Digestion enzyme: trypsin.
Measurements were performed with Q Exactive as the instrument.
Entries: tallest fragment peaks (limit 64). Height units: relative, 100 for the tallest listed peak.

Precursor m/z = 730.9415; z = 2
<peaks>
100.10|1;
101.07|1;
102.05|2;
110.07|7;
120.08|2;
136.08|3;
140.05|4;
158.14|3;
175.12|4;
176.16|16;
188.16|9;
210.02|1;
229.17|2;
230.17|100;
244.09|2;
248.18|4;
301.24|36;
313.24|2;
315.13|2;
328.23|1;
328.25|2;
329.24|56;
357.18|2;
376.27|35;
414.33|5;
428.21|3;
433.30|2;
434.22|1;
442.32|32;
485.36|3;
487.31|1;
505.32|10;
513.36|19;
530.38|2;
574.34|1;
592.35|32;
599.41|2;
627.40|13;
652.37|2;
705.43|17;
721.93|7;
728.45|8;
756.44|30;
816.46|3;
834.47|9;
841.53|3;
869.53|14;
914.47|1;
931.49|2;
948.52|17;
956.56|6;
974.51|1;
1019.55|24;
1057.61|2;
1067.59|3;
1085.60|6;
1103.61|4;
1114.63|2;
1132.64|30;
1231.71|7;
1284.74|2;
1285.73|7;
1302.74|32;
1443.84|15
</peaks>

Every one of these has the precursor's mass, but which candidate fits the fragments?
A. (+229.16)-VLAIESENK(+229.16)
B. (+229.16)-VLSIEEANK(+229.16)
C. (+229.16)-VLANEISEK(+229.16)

C; (+229.16)-VLANEISEK(+229.16).

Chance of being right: 99%
Fragment ions: y1 = 376.27 | y2 = 505.32 | y3 = 592.35 | y4 = 705.43 | y5 = 834.47 | y6 = 948.52 | y7 = 1019.55 | y8 = 1132.64 | b1 = 329.24 | b2 = 442.32 | b3 = 513.36 | b4 = 627.40 | b5 = 756.44 | b6 = 869.53 | b7 = 956.56 | b8 = 1085.60 | y2-H2O = 487.31 | y3-H2O = 574.34 | y5-H2O = 816.46 | y6-NH3 = 931.49 | y8-H2O = 1114.63 | b8-H2O = 1067.59 | a1 = 301.24 | a2 = 414.33 | a3 = 485.36 | a4 = 599.41 | a5 = 728.45 | a6 = 841.53 | a8 = 1057.61 | p-H2O²⁺ = 721.93 | int. NE = 244.09 | int. ANE = 315.13 | int. NEI = 357.18 | int. LANE = 428.21 | imm. E = 102.05 | tag ion = 230.17